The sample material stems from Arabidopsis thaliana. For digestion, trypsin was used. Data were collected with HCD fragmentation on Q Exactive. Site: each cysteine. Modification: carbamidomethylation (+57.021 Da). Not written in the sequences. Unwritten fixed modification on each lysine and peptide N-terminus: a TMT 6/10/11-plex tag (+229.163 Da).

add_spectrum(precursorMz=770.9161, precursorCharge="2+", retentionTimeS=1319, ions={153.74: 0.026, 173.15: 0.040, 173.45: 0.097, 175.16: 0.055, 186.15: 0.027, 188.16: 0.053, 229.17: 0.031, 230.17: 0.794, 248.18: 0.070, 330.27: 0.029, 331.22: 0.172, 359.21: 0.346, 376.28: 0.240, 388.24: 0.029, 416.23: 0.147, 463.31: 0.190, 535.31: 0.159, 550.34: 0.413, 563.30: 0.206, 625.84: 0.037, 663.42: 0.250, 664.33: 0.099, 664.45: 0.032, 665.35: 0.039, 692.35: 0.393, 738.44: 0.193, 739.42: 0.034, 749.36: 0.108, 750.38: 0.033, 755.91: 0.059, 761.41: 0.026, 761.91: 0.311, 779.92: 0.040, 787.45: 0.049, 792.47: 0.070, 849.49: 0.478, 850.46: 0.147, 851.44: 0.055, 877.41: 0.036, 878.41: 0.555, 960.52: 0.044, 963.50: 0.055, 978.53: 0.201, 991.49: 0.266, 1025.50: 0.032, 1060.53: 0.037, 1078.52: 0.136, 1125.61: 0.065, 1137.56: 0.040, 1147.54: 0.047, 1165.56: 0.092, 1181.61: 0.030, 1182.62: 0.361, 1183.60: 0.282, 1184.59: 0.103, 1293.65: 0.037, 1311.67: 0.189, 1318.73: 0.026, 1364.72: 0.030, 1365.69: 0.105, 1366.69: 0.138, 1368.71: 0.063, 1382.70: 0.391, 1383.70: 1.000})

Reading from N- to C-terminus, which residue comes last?
Lysine, i.e. K.

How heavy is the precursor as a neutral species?
Multiplying (m/z − 1.00728) by 2 gives a neutral mass of 1539.818 Da.

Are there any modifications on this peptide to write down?
No, none to report.

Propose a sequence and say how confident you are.
EGFEGEISSK (0.99)

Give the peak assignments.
[(376.28, "y1"), (463.31, "y2"), (550.34, "y3"), (663.42, "y4"), (792.47, "y5"), (849.49, "y6"), (978.53, "y7"), (1125.61, "y8"), (1182.62, "y9"), (359.21, "b1"), (416.23, "b2"), (563.30, "b3"), (692.35, "b4"), (749.36, "b5"), (878.41, "b6"), (991.49, "b7"), (1078.52, "b8"), (1165.56, "b9"), (960.52, "y7-H2O"), (1147.54, "b9-H2O"), (331.22, "a1"), (388.24, "a2"), (535.31, "a3"), (963.50, "a7"), (1137.56, "a9"), (761.91, "prec-H2O²⁺"), (230.17, "whole tag")]

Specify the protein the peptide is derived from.
Proteasome subunit alpha type-2-A (PAB1, O23708), residues 197 to 206 (not unique: other genes encoding it, 1).

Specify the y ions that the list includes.
y1, y2, y3, y4, y5, y6, y7, y8 and y9.

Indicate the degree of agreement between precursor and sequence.
Against the calculated m/z of 770.9166, the error is -0.6 ppm.

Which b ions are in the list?
b1, b2, b3, b4, b5, b6, b7, b8 and b9.